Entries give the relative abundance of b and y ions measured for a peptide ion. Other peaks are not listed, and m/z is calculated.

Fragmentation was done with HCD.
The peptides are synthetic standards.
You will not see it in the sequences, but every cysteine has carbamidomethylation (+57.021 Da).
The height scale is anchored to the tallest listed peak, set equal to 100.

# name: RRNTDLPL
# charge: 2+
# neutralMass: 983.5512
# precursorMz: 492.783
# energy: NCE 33
#m/z | I | assignment
132.1019 | 1 | y1
229.1547 | 40 | y2
264.6537 | 1 | b4(2+)
322.1672 | 100 | b5(2+)
342.2387 | 5 | y3
378.7092 | 12 | b6(2+)
427.2356 | 6 | b7(2+)
528.3001 | 1 | b4
643.3270 | 9 | b5
756.4111 | 4 | b6

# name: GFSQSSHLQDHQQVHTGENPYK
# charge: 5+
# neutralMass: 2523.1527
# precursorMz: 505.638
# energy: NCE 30
#m/z | I | assignment
147.1128 | 30 | y1
205.0972 | 30 | b2
292.1292 | 2 | b3
310.1761 | 2 | y2
407.2289 | 19 | y3
473.2249 | 14 | y8(2+)
479.9005 | 10 | y12(3+)
521.2719 | 11 | y4
522.7591 | 13 | y9(2+)
527.2465 | 13 | b14(3+)
544.2438 | 4 | b10(2+)
598.6237 | 5 | y15(3+)
644.3100 | 27 | y16(3+)
673.3207 | 22 | y17(3+)
702.3314 | 100 | y18(3+)
707.3359 | 23 | y6
719.3471 | 14 | y12(2+)
776.8606 | 6 | y13(2+)
808.3835 | 28 | y7
840.8899 | 16 | y14(2+)
897.4319 | 18 | y15(2+)
945.4424 | 16 | y8

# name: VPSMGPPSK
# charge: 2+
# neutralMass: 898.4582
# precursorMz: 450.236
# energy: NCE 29
#m/z | I | assignment
147.1128 | 7 | y1
197.1284 | 7 | b2
234.1448 | 3 | y2
284.1605 | 2 | b3
331.1976 | 1 | y3
400.7022 | 100 | y8(2+)
428.2504 | 7 | y4
472.2224 | 1 | b5
485.2718 | 12 | y5
616.3123 | 12 | y6
703.3444 | 36 | y7
800.3971 | 20 | y8

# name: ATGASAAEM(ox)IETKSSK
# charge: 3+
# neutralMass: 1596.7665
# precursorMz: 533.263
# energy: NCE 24
#m/z | I | assignment
173.0921 | 16 | b2
230.1135 | 2 | b3
301.1506 | 3 | b4
321.1768 | 1 | y3
470.2444 | 2 | y8(2+)
534.7657 | 2 | y9(2+)
570.2843 | 7 | y10(2+)
605.8029 | 8 | y11(2+)
649.3188 | 21 | y12(2+)
679.3621 | 1 | y6
684.8374 | 8 | y13(2+)
713.3481 | 100 | y14(2+)
763.8719 | 11 | y15(2+)
792.4462 | 1 | y7

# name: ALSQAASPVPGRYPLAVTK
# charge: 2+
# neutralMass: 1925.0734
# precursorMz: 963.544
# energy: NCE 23
#m/z | I | assignment
185.1284 | 8 | b2
248.1605 | 81 | y2
347.2289 | 32 | y3
418.2660 | 15 | y4
471.2562 | 16 | b5
542.2933 | 33 | b6
628.4028 | 44 | y6
629.3253 | 38 | b7
790.4332 | 33 | b16(2+)
791.4662 | 12 | y7
825.4465 | 74 | b9
839.9674 | 94 | b17(2+)
871.4834 | 52 | y17(2+)
890.4912 | 76 | b18(2+)
1101.6415 | 94 | y10
1297.7627 | 100 | y12
1384.7947 | 48 | y13
1455.8318 | 12 | y14
1579.8591 | 31 | b16
1678.9275 | 30 | b17

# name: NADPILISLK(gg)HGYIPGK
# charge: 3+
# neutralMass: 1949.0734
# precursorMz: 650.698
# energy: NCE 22
#m/z | I | assignment
147.1128 | 2 | y1
186.0873 | 41 | b2
301.1143 | 19 | b3
301.1870 | 18 | y3
386.2110 | 1 | y7(2+)
414.2711 | 1 | y4
507.2800 | 2 | y8(2+)
511.2511 | 2 | b5
563.8220 | 1 | y9(2+)
577.3344 | 2 | y5
607.3380 | 8 | y10(2+)
624.3351 | 2 | b6
634.3559 | 1 | y6
663.8801 | 8 | y11(2+)
720.4221 | 10 | y12(2+)
737.4192 | 2 | b7
771.4148 | 3 | y7
776.9641 | 4 | y13(2+)
824.4512 | 1 | b8
825.4905 | 100 | y14(2+)
883.0040 | 60 | y15(2+)
918.5225 | 7 | y16(2+)
1213.6688 | 2 | y10